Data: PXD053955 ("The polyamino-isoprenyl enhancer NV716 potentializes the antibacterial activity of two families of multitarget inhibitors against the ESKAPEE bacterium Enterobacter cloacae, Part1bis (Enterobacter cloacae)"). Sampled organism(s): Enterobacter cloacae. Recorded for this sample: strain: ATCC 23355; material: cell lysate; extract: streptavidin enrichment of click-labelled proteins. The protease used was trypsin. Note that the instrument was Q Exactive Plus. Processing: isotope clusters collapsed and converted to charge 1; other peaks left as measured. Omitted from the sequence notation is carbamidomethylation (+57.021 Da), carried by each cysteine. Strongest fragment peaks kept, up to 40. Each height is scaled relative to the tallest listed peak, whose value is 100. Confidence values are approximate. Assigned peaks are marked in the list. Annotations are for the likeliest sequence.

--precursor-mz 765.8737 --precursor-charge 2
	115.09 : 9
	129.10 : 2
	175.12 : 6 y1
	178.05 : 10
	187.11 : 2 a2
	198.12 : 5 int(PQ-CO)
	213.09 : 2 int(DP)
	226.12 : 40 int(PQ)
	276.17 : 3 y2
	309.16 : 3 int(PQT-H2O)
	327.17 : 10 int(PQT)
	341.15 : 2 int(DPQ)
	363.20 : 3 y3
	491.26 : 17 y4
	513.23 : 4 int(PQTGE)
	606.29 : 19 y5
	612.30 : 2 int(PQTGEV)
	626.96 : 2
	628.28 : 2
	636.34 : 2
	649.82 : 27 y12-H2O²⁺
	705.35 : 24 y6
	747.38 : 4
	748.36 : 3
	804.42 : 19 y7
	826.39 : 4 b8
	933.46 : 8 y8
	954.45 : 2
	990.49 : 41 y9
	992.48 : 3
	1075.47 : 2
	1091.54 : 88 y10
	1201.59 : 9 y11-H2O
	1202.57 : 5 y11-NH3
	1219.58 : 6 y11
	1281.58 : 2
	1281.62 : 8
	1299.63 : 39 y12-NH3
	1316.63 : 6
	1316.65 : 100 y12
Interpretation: VDPQTGEVVDQSTR
Reliability: 0.99
Close rivals: none
Elemental formula: C62H103N19O26; Backbone bonds with an ion: 12 of 13; Residues whose order the peaks leave open: V1-D2